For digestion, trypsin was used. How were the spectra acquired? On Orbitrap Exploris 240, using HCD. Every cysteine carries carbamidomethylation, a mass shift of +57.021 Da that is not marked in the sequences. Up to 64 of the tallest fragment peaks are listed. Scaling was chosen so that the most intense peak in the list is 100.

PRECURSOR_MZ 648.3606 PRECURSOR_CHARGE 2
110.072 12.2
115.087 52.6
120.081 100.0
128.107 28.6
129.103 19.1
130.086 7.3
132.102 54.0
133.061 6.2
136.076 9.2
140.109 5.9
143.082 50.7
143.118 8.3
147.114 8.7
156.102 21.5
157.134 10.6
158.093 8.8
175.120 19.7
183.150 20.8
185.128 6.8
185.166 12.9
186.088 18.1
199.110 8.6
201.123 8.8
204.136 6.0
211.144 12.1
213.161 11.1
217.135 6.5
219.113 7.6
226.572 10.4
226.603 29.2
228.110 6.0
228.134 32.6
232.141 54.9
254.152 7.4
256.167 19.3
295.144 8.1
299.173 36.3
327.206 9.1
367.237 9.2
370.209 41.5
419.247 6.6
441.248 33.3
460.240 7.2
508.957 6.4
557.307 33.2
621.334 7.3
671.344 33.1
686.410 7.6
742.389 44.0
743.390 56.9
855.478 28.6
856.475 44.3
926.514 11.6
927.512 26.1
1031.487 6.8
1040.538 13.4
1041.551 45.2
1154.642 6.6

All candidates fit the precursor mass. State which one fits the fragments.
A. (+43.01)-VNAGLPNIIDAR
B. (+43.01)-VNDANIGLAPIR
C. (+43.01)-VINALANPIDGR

(+43.01)-VINALANPIDGR (C). Matched b and y ions stand at 2 for A, 2 for B and 11 for C.

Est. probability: 90%
Assignments:
175.120	y1
232.141	y2
557.307	y5
671.344	y6
742.389	y7
855.478	y8
926.514	y9
143.082	b1
256.167	b2
370.209	b3
441.248	b4
158.093	y1-NH3
115.087	a1
299.173	internal INA